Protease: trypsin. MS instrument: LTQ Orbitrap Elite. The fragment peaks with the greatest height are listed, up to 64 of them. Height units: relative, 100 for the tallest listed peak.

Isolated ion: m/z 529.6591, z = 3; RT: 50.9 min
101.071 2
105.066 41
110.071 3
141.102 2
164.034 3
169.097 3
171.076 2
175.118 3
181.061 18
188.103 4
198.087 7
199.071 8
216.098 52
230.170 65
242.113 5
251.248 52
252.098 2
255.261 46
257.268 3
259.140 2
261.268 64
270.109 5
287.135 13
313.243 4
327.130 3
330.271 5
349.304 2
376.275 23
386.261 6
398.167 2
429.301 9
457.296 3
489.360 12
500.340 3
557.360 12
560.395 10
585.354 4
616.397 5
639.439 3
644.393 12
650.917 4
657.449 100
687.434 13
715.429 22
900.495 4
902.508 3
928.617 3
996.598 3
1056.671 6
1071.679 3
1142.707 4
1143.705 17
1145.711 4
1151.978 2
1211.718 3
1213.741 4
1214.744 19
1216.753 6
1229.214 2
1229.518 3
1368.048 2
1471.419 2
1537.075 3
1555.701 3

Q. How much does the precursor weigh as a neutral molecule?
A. Computed: 1585.955 Da. Method: (m/z − 1.00728) × 3.

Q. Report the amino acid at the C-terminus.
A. Residue: lysine (K).

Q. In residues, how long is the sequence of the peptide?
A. 12 residues long.

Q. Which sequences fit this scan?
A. SQASGAAK[TMT6plex]PAIK[TMT6plex]
Confidence: 99%

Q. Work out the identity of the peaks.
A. y1 (376.275); y2 (489.360); y3 (560.395); y4 (657.449); y9^2 (650.917); b2 (216.098); b3 (287.135); y4-H2O (639.439); b2-H2O (198.087); b2-NH3 (199.071); b3-NH3 (270.109); a2 (188.103); a3 (259.140); int. AAK[TMT6plex] (500.340); int. GAAK[TMT6plex] (557.360); imm. Q (101.071); whole tag (230.170)